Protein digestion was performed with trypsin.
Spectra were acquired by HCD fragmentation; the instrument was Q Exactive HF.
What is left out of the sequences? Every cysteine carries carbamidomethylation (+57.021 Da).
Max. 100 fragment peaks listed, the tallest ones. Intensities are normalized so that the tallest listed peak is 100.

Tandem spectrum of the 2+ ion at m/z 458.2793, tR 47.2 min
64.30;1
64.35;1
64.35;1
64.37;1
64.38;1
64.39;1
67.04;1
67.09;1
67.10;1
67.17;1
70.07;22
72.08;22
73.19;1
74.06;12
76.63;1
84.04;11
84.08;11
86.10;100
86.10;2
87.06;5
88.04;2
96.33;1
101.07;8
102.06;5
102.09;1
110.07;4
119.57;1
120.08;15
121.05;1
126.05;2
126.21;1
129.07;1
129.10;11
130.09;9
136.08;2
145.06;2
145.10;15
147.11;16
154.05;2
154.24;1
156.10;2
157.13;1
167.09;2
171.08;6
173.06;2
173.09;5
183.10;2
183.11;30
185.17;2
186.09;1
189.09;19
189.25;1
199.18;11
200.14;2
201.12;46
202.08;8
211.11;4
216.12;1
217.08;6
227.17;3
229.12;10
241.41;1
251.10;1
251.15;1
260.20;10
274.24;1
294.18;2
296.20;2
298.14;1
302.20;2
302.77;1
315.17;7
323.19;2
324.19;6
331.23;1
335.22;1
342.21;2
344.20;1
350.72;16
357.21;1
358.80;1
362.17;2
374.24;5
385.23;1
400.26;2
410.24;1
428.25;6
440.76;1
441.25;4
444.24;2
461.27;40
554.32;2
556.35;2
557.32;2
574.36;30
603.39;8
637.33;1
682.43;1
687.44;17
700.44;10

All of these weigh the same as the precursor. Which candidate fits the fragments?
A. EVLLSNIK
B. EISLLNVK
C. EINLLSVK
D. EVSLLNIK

The answer is A. Matched b and y ions: 8 for A, 1 for B, 1 for C and 5 for D.

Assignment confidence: high
Peak identities:
86.10  L/I immonium
201.12  a2+
461.27  y4+
574.36  y5+
72.08  V immonium
687.44  y6+
147.11  y1+
84.04  E-H2O immonium
129.10  y1-H2O+
199.18  int(LL-CO)
84.08  K-NH3 immonium
229.12  b2+
260.20  y2+
130.09  y1-NH3+
202.08  int(SN)
315.17  int(LSN)
428.25  int(LLSN)
324.19  b3-H2O+
374.24  y3+
87.06  N immonium
102.06  a1+
211.11  b2-H2O+
227.17  int(LL)
557.32  y5-NH3+
342.21  b3+
556.35  y5-H2O+
444.24  y4-NH3+
357.21  y3-NH3+
335.22  y6-H2O++